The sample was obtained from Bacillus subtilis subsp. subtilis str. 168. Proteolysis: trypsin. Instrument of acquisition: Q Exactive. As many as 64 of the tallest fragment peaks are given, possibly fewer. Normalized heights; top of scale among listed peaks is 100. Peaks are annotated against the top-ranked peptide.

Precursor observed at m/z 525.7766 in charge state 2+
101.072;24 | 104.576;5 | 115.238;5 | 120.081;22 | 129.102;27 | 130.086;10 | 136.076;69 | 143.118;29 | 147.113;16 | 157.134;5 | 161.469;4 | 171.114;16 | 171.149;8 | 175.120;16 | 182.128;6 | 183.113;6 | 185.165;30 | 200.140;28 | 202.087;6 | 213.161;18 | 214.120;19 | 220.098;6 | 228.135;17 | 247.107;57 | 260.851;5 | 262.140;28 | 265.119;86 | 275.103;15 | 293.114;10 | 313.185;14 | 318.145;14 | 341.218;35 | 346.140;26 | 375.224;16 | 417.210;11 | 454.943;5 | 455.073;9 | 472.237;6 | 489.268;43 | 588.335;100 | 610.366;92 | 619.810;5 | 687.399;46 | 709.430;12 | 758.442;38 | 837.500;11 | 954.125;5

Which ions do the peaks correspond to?
- y1-18, 129.102
- y1-17, 130.086
- immonium Y, 136.076
- int AV-28, 143.118
- y1, 147.113
- int AV, 171.114
- int NL-28, 200.140
- int VN, 214.120
- int NL, 228.135
- y2, 262.140
- a2, 265.119
- b2-18, 275.103
- b2, 293.114
- int VVN, 313.185
- b3-18, 346.140
- y3, 375.224
- y4-17, 472.237
- y4, 489.268
- y5, 588.335
- y6, 687.399
- y7, 758.442

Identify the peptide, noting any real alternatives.
EYAVVNLDK
ID confidence: 99%
Competing matches: n/a

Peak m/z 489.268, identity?
The signal at m/z 489.268 is annotated y4: the last 4 residues (NLDK), charge 1+.

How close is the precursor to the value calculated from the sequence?
theoretical_mz=525.7769; error=-0.6 ppm.